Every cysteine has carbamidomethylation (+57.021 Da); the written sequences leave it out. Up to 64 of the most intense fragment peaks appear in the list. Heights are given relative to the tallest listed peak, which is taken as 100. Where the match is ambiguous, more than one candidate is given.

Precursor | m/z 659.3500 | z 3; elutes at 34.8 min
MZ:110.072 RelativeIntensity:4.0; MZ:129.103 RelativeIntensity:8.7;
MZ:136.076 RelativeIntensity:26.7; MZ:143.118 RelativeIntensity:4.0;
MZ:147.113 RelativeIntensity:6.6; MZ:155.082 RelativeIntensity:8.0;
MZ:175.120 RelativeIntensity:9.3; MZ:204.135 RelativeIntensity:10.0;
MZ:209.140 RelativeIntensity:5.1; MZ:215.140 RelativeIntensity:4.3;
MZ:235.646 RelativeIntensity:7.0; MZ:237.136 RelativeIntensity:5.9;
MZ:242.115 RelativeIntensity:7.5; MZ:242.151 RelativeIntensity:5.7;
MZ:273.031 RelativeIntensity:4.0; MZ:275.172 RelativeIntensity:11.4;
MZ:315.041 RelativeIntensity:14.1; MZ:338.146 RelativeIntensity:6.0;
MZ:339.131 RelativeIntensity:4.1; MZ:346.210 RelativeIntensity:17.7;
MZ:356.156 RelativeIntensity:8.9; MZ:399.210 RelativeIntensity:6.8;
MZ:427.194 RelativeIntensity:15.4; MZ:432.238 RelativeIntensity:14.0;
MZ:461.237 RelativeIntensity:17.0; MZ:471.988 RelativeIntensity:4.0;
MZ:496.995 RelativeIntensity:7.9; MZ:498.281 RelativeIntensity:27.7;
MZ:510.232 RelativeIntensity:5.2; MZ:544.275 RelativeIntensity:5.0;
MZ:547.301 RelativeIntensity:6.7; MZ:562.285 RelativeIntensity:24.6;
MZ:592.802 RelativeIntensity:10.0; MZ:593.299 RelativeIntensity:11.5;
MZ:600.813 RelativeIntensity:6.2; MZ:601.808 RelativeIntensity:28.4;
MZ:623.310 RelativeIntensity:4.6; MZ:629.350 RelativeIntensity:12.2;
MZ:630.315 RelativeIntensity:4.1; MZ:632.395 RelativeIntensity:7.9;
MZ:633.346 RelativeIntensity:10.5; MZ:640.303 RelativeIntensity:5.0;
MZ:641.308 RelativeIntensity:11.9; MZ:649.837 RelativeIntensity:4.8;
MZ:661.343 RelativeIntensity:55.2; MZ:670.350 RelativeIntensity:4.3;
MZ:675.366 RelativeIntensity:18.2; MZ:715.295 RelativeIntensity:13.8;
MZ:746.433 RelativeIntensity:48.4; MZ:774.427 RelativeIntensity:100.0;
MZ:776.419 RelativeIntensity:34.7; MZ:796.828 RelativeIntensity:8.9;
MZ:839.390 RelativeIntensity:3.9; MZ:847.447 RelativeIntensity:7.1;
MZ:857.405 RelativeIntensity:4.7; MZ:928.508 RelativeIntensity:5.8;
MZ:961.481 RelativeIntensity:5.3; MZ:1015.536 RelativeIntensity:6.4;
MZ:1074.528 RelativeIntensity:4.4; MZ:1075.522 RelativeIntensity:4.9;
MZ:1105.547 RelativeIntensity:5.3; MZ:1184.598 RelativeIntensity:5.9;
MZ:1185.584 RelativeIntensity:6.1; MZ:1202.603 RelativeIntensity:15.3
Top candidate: RQNVYIPGSNATLTN[Deamidated]AAGK
Assignment confidence: 99%
Runners-up: -
Modified residues: deamidation on N15 | Molecular formula: C84H138N26O29 | Monoisotopic mass: 1975.0123 Da | Bonds covered: 16 of 18
Fragment matches: 774.427 [b6], 661.343 [b5], 746.433 [a6], 776.419 [y8], 601.808 [y13 2+], 498.281 [b4], 136.076 [Imm-Y], 562.285 [y6], 675.366 [y7], 346.210 [y4], 461.237 [y5], 427.194 [internal PGSNA], 1202.603 [y13], 593.299 [y13-NH3 2+], 275.172 [y3], 633.346 [a5], 592.802 [y13-H2O 2+], 204.135 [y2], 356.156 [internal PGSN], 129.103 [y1-H2O], 155.082 [internal PG], 242.115 [internal PGS], 847.447 [y9], 399.210 [b3], 147.113 [y1], 1015.536 [b9], 600.813 [b11 2+], 1185.584 [y13-NH3], 1184.598 [y13-H2O], 928.508 [b8], 1105.547 [y12], 544.275 [y6-H2O], 649.837 [y14-NH3 2+], 215.140 [internal TL]

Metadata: Sample organism: Homo sapiens. Ion dissociation was performed by HCD.